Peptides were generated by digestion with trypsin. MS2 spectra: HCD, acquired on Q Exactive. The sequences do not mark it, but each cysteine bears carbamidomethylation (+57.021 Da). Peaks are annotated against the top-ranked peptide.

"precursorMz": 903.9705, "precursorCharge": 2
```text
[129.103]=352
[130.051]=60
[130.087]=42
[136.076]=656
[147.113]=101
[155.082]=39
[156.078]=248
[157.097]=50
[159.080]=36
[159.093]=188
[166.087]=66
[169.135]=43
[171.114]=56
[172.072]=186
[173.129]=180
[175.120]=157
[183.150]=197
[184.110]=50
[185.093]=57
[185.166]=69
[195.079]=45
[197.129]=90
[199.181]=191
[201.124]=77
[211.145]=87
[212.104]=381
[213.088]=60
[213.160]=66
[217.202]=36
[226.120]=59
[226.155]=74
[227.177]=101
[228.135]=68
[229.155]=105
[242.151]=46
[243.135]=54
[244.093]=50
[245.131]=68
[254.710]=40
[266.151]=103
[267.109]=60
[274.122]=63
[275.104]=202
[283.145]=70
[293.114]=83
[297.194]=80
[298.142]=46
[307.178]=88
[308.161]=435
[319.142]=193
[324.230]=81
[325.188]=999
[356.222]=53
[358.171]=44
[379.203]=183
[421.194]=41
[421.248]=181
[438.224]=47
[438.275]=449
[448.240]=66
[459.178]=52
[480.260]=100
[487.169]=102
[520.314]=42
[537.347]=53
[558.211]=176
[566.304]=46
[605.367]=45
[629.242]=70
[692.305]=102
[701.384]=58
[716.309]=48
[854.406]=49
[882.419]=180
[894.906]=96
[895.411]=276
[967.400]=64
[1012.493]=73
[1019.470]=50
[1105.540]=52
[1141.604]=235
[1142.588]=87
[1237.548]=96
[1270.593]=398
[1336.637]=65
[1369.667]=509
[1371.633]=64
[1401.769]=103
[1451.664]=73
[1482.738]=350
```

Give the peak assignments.
147.11: y_1 +K, 379.20: y_3 +TM, 605.37: y_5 +LL, 1012.49: y_8 +EDY, 1270.59: y_10 +EE, 1369.67: y_11 +V, 1482.74: y_12 +L, 212.10: b_2 +NP, 325.19: b_3 +I, 438.28: b_4 +L, 537.35: b_5 +V, 129.10: y_1-H2O, 130.09: y_1-NH3, 195.08: b_2-NH3, 307.18: b_3-H2O, 308.16: b_3-NH3, 421.25: b_4-NH3, 520.31: b_5-NH3, 184.11: a_2, 297.19: a_3, 183.15: internal-PI-CO, 185.17: internal-LV-CO, 199.18: internal-IL-CO, 211.15: internal-PI, 213.16: internal-LV, 227.18: internal-IL, 324.23: internal-PIL, 136.08: imm Y

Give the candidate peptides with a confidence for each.
NPILVEEEDYLLTMK
Confidence: confident